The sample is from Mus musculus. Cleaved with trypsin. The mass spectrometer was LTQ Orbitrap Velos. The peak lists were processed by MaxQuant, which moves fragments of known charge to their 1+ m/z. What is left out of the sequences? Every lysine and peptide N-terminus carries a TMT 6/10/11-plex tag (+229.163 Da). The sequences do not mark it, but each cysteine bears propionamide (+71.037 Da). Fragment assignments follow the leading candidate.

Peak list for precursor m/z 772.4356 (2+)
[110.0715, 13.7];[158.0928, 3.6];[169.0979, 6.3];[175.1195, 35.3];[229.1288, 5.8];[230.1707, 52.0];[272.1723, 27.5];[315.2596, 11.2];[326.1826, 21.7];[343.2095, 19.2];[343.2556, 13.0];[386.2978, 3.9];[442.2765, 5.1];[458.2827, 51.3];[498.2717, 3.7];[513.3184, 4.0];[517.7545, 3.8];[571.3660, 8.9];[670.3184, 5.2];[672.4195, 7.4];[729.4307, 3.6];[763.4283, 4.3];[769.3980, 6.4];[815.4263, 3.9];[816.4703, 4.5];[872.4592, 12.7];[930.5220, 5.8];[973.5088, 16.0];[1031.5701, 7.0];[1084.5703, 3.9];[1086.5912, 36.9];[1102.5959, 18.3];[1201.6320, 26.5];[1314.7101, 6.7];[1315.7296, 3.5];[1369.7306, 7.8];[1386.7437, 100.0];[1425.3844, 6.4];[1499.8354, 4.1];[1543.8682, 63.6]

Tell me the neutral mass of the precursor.
1542.857 Da, from (m/z − 1.00728) × 2.

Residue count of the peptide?
Length: 14 residues.

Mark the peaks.
y1-17 at 158.09 | internal-PA at 169.10 | y1 at 175.12 | y2-17 at 229.13 | whole tag at 230.17 | a1 at 315.26 | y3-17 at 326.18 | y3 at 343.21 | b1 at 343.26 | y4 at 442.28 | b2 at 458.28 | y5 at 513.32 | b3 at 571.37 | b4 at 672.42 | b5 at 729.43 | precursor-18^2 at 763.43 | b6 at 816.47 | y10 at 872.46 | b8 at 930.52 | y11 at 973.51 | b9 at 1031.57 | y12 at 1086.59 | b10 at 1102.60 | y13 at 1201.63 | precursor at 1543.87

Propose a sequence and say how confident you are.
LDLTGSGGTAVPAR
How sure: high

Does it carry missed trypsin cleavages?
No missed cleavages.

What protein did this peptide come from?
Heat shock 70 kDa protein 12A (Hspa12a, Q8K0U4), residues 626 to 639.

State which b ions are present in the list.
b1, b2, b3, b4, b5, b6, b8, b9 and b10.